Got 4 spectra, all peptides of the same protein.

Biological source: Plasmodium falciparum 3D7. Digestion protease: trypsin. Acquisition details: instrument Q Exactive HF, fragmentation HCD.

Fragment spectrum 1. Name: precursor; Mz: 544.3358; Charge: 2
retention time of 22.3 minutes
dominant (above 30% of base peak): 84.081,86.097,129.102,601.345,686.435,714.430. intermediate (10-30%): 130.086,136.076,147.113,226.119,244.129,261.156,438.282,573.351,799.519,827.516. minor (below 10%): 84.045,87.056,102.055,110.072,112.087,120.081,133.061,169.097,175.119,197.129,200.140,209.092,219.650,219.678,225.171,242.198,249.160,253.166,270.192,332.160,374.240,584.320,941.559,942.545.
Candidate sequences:
* RIPAYILNK - 99%
Explained peaks: [(86.10, "imm(L/I)"), (129.10, "y1-18"), (601.35, "b5"), (714.43, "b6"), (686.44, "a6"), (84.08, "imm(K-17)"), (136.08, "imm(Y)"), (799.52, "a7"), (147.11, "y1"), (261.16, "y2"), (130.09, "y1-17"), (573.35, "a5"), (438.28, "b4"), (827.52, "b7"), (244.13, "y2-17"), (87.06, "imm(N)"), (332.16, "internal PAY"), (941.56, "b8"), (169.10, "internal PA"), (374.24, "y3"), (242.20, "a2"), (270.19, "b2"), (584.32, "b5-17"), (253.17, "b2-17"), (112.09, "imm(R-17)")]

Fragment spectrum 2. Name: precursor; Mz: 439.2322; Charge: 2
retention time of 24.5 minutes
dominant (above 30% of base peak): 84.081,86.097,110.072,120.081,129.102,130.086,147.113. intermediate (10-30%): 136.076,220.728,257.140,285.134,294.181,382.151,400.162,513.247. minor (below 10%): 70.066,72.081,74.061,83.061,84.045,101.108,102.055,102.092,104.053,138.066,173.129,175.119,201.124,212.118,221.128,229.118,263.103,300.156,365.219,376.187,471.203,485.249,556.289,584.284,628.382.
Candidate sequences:
* HFDLAFK - 99%
Explained peaks: [(110.07, "imm(H)"), (120.08, "imm(F)"), (84.08, "imm(K-17)"), (86.10, "imm(L/I)"), (129.10, "y1-18"), (130.09, "y1-17"), (147.11, "y1"), (285.13, "b2"), (257.14, "a2"), (400.16, "b3"), (382.15, "b3-18"), (294.18, "y2"), (513.25, "b4"), (584.28, "b5"), (376.19, "internal FDL"), (229.12, "internal DL"), (201.12, "internal DL-28"), (263.10, "internal FD"), (556.29, "a5"), (300.16, "internal DLA"), (485.25, "a4"), (365.22, "y3"), (101.11, "imm(K)")]

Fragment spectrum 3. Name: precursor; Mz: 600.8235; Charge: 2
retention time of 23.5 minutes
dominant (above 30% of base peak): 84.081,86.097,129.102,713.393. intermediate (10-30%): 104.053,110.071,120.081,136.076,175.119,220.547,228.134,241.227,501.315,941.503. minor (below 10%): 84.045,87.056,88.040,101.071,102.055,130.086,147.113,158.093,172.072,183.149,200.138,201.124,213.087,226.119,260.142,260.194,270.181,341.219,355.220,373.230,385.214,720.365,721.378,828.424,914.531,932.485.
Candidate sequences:
* MKLDPDVNLR - 98%
Explained peaks: [(713.39, "y6"), (86.10, "imm(L/I)"), (84.08, "imm(K-17)"), (501.32, "y4"), (175.12, "y1"), (104.05, "imm(M)"), (941.50, "y8"), (828.42, "y7"), (260.14, "b2"), (373.23, "b3"), (158.09, "y1-17"), (385.21, "y3-17"), (87.06, "imm(N)"), (355.22, "b3-18"), (88.04, "imm(D)")]

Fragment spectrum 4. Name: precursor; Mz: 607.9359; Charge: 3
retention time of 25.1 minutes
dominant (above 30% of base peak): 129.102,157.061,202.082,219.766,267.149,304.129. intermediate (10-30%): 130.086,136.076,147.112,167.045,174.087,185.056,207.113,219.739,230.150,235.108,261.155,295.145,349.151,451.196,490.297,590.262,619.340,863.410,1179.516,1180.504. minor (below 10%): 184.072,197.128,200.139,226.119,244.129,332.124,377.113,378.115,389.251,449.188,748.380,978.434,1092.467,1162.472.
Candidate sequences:
* SNFFFSNDDEETKNK - 99%
Explained peaks: [(202.08, "b2"), (267.15, "internal FF-28"), (129.10, "y1-18"), (185.06, "b2-17"), (261.16, "y2"), (295.15, "internal FF"), (1179.52, "y10"), (147.11, "y1"), (174.09, "a2"), (207.11, "internal FS-28"), (130.09, "y1-17"), (490.30, "y4"), (349.15, "b3"), (230.15, "internal TK"), (590.26, "y10^2"), (235.11, "internal FS"), (619.34, "y5"), (863.41, "y7"), (978.43, "y8"), (332.12, "b3-17"), (244.13, "y2-17"), (748.38, "y6"), (389.25, "y3"), (1092.47, "y9"), (184.07, "b2-18"), (1162.47, "y10-17")]

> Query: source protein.
Putative cell division cycle ATPase (PF07_0047, P46468).

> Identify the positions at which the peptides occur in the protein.
MKLDPDVNLR (711-720), SNFFFSNDDEETKNK (856-870), RIPAYILNK (893-901), HFDLAFK (1197-1203).

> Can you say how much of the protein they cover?
They cover 41 of 1229 residues (3%).